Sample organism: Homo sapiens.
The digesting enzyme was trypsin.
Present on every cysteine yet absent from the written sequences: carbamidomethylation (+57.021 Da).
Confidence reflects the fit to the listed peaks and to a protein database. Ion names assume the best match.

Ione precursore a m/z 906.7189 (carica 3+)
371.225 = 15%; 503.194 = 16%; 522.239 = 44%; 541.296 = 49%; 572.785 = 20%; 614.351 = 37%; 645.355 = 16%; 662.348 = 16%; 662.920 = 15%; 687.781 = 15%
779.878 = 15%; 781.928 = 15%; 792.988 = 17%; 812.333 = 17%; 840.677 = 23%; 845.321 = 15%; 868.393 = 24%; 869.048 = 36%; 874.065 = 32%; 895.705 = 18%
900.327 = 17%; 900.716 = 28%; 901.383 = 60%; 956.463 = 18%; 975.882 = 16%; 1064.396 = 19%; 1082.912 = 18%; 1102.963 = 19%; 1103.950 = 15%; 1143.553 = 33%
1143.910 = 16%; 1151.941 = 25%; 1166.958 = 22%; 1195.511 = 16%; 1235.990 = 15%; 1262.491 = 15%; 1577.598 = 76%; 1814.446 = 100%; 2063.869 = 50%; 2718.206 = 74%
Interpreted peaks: parent-H3PO4³⁺ (874.065); parent-H2O³⁺ (900.716); b10 (956.463); y20²⁺ (1166.958); b22²⁺ (1235.990)
Leading candidate: LSGKPGVDDSWPTS(+79.97)DDEDLNFDTK - 25% / LSGKPGVDDSWPTSDDEDLNFDT(+79.97)K - 20% / LSGKPGVDDSWPT(+79.97)SDDEDLNFDTK - 10% / another sequence or form - 45%
The site of the modification is ambiguous.
Precursor neutral mass: 2717.135 Da